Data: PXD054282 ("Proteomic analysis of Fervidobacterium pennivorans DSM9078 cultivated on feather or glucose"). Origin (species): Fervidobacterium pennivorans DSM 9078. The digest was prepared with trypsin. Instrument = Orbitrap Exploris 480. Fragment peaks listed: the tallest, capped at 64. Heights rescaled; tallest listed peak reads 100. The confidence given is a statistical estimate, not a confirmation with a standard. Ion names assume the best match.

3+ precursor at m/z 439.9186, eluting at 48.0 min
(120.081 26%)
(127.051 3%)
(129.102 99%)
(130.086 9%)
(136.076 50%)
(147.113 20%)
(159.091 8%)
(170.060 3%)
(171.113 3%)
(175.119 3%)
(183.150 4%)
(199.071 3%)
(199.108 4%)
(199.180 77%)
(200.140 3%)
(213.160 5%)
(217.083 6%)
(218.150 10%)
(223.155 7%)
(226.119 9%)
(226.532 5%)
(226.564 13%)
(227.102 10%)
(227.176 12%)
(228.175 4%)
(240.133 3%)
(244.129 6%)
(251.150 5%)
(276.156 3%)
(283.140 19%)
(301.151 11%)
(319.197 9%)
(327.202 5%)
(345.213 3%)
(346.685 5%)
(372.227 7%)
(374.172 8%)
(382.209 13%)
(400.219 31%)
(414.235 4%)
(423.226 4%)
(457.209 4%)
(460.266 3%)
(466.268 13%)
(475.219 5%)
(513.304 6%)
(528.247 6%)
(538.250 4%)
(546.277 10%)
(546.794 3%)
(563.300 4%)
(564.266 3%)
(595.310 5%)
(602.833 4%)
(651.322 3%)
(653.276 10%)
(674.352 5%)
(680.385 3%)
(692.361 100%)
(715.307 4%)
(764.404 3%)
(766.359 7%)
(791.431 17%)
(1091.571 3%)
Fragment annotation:
147.113  y1 +K
218.150  y2 +A
319.197  y3 +T
466.268  y4 +F
595.310  y5 +E
692.361  y6 +P
346.685  y6^2+
791.431  y7 +V
460.266  y8^2+ +K
1091.571  y10 +GD
602.833  y11^2+ +I
227.176  b2 +LI
129.102  y1-H2O
130.086  y1-NH3
200.140  y2-H2O
674.352  y6-H2O
199.180  a2
171.113  internal IG
199.108  internal PE-CO
227.102  internal PE
244.129  internal DK
301.151  internal GDK
374.172  internal PEF
400.219  internal GDKV
414.235  internal IGDK
475.219  internal PEFT
120.081  imm. F
Peptide call: LIGDKVPEFTAK (99%)
Formula: C61H100N14O18; Theoretical neutral mass: 1316.7340 Da; Mass error: -0.0 ppm; Explained intensity: 67%; Cleavages seen: 10 of 11; From protein: Peroxiredoxin (Ferpe_1805, H9UEB5); Residues: 5-16; Taxon: Fervidobacterium pennivorans